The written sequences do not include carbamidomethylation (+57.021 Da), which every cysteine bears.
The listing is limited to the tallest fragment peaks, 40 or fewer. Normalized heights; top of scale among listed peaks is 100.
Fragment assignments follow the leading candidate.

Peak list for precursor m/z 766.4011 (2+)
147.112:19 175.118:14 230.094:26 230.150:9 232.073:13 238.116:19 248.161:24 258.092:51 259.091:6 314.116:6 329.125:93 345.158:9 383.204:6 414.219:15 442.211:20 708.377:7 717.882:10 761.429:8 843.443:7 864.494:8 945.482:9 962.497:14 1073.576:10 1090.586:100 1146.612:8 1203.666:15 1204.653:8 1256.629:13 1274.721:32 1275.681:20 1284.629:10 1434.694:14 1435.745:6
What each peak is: 147.112 = y1 +K | 248.161 = y2 +T | 864.494 = y7 | 1090.586 = y9 +PE | 1203.666 = y10 +L | 1274.721 = y11 +A | 717.882 = y12^2 +C | 258.092 = b2 +PC | 329.125 = b3 +A | 442.211 = b4 +L | 1284.629 = b11 | 230.150 = y2-18 | 1073.576 = y9-17 | 230.094 = a2 | 414.219 = a4 | 232.073 = internal CA | 345.158 = internal CAL | 383.204 = internal PER
Putative peptide: PCALPERPSLYTK
Estimated probability: 99%
PTMs: only the fixed ones
Intensity explained: 75%
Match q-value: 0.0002
Measured neutral mass: 1530.788 Da
Peptide ends: one end was not made by the enzyme
Stretches of unproven order: P5-E6, R7-Y11

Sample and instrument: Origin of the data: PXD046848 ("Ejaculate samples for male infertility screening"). The material is from Homo sapiens. The study compares the proteome of whole ejaculate with the proteomes of seminal plasma and spermatozoa separated from the same ejaculate. The aim is to judge whether ejaculate can serve as a simple specimen for protein markers of male fertility. Semen came from three healthy normozoospermic fertile donors; each fraction was measured by label-free shotgun proteomics with technical replicate injections. Conditions of this sample: material: seminal plasma; clinical group: healthy normozoospermic fertile. Proteins were proteolysed with trypsin. Instrument used: Q Exactive HF.